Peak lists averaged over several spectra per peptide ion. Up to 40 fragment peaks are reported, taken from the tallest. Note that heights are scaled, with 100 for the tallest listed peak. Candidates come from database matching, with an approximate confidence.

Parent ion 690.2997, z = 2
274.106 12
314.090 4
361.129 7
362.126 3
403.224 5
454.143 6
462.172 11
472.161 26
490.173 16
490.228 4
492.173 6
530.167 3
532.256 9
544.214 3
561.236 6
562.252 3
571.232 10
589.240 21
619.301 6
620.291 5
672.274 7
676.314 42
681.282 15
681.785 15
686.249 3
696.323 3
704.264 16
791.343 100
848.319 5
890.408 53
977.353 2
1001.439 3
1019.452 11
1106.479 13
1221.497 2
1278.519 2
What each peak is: 361.13: b4; 403.22: y3; 462.17: a5; 472.16: b5-H2O; 490.17: b5; 532.26: y4; 561.24: a6; 571.23: b6-H2O; 589.24: b6; 619.30: y5; 676.31: y6; 681.28: precursor-H2O++; 681.79: precursor-NH3++; 686.25: b7-H2O; 704.26: b7; 791.34: y7; 848.32: b9; 890.41: y8; 977.35: b10; 1001.44: y9-H2O; 1019.45: y9; 1106.48: y10; 1221.50: y11; 1278.52: y12
Candidate peptides:
- TGDSEVDGSEVER (high, 99%)
Mods: none | Formula: C53H86N16O27 | Matched intensity: 87% | Order not shown by the fragments: V11-R13

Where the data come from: The origin of the sample is Zea mays. The technique used to fragment the peptides was CID.